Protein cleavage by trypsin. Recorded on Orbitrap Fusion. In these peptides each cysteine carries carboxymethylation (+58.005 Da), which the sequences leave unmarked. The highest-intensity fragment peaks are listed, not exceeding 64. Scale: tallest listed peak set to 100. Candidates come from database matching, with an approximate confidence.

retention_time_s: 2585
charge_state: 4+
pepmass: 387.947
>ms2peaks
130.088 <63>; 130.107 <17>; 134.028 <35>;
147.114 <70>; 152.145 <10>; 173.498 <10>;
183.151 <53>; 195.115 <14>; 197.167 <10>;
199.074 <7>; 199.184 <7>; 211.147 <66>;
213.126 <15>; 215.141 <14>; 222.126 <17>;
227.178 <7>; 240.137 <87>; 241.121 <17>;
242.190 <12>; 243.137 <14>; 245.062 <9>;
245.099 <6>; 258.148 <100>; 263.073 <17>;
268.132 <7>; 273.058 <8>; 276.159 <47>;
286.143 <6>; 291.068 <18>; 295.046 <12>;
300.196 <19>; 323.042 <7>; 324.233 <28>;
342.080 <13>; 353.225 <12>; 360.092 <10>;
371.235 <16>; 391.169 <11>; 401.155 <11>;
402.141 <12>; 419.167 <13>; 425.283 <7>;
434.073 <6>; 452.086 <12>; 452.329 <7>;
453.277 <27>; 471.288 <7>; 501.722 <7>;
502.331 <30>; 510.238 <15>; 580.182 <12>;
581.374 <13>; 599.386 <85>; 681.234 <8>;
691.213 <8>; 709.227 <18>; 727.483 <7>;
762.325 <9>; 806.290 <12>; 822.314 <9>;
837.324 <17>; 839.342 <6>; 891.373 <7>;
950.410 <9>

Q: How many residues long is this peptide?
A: Residue count: 12.

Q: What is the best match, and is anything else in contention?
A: LKECCEKPLLEK, probability 99%

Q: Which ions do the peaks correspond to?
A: 130.088 y1-NH3 | 147.114 y1 | 242.190 b2 | 258.148 y2-H2O | 276.159 y2 | 300.196 y5++ | 324.233 internal PLL | 353.225 b3-H2O | 371.235 b3 | 401.155 internal KEC-H2O | 419.167 internal KEC | 434.073 internal ECC-H2O | 452.086 internal ECC | 452.329 internal KPLL | 453.277 internal PLLE | 502.331 y4 | 580.182 internal KECC | 581.374 y5-H2O | 599.386 y5 | 727.483 y6 | 822.314 b6 | 950.410 b7

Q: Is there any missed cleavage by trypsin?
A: The sequence shows 1: after K2.

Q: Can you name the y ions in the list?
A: y1, y2, y4, y5 and y6.

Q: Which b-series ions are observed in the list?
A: b2, b3, b6 and b7.

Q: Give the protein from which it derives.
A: Albumin (ALB, P02768, Homo sapiens), residues 299 to 310.